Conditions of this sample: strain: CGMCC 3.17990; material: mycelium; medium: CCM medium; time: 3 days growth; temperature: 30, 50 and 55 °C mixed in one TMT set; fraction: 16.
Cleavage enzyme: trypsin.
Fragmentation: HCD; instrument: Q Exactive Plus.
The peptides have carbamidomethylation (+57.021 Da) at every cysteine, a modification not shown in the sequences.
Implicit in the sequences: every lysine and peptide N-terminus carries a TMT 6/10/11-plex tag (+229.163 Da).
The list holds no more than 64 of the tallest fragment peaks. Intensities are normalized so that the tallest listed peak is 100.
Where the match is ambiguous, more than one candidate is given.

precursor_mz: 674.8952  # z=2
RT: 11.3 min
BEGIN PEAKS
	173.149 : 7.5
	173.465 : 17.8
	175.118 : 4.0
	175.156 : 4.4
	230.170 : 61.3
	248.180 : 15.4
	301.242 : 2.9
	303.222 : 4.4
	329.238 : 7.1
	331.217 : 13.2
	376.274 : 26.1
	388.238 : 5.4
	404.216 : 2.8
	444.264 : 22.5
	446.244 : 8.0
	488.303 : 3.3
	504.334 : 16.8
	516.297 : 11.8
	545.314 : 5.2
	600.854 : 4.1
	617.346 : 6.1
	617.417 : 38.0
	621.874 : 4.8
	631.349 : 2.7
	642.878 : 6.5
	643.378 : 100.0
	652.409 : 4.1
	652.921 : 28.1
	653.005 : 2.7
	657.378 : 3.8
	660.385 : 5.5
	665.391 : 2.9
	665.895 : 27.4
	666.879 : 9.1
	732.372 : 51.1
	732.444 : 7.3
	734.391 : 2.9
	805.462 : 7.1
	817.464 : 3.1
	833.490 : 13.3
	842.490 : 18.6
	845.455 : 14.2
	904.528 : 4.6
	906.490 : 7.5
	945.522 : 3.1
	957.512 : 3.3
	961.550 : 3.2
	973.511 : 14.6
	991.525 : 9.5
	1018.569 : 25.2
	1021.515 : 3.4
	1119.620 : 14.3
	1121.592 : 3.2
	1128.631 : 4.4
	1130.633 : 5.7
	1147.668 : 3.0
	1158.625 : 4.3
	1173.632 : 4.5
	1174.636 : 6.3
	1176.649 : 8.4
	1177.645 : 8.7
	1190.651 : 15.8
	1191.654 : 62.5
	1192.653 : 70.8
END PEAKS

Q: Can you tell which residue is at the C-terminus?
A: K, that is, lysine.

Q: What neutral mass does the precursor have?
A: That works out to 1347.776 Da: (m/z − 1.00728) × 2.

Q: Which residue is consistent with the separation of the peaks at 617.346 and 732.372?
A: Peak-to-peak difference 115.026; matches aspartate (D), residue mass 115.027.

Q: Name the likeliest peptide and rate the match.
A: TGQTDIQK
P(correct): 99%

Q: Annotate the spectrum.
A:
whole tag	230.170
b5	732.372
y3	617.417
prec-H2O^2	665.895
y1	376.274
y7	1018.569
y2	504.334
b7	973.511
b6	845.455
y5	833.490
b1	331.217
b3	516.297
y4	732.444
b4	617.346
b2	388.238
a1	303.222
a3	488.303
y6	961.550
a7	945.522
a6	817.464

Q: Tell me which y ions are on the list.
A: y1, y2, y3, y4, y5, y6 and y7.

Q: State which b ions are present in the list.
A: b1, b2, b3, b4, b5, b6 and b7.

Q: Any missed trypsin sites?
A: There are none.